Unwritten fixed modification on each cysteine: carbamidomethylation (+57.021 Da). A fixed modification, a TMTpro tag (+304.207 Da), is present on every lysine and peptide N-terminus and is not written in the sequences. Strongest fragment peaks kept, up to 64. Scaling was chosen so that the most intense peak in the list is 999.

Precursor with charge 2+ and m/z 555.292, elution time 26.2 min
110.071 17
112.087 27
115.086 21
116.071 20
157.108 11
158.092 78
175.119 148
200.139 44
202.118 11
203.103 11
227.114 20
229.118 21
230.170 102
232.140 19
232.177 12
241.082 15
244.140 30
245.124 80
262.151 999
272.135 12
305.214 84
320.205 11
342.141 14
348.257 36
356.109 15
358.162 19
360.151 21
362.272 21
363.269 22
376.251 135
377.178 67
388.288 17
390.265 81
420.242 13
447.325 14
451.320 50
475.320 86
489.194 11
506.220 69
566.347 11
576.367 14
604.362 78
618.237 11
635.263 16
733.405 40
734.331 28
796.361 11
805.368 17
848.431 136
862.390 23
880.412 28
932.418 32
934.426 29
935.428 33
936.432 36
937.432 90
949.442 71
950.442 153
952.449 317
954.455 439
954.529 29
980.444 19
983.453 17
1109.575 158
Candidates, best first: {"AVEEDSR": "99%"}
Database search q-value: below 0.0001
Order not shown by the fragments: none
Ions assigned: imm. R-NH3 at 112.087, y1-H2O at 157.108, y1-NH3 at 158.092, y1 at 175.119, internal VE at 229.118, y2-H2O at 244.140, y2-NH3 at 245.124, y2 at 262.151, tag ion at 305.214, a1 at 348.257, internal VEE at 358.162, y3-NH3 at 360.151, b1 at 376.251, y3 at 377.178, a2 at 447.325, b2 at 475.320, y4-NH3 at 489.194, y4 at 506.220, a3 at 576.367, b3 at 604.362, y5-NH3 at 618.237, y5 at 635.263, b4 at 733.405, y6 at 734.331, b5 at 848.431, precursor at 1109.575

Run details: The sample analysed here came from Mus musculus. Recorded for this sample: material: chondrocytes; extract: total protein (unenriched); fraction: 06. The peptides come from proteins digested with trypsin. The instrument was Orbitrap Fusion Lumos.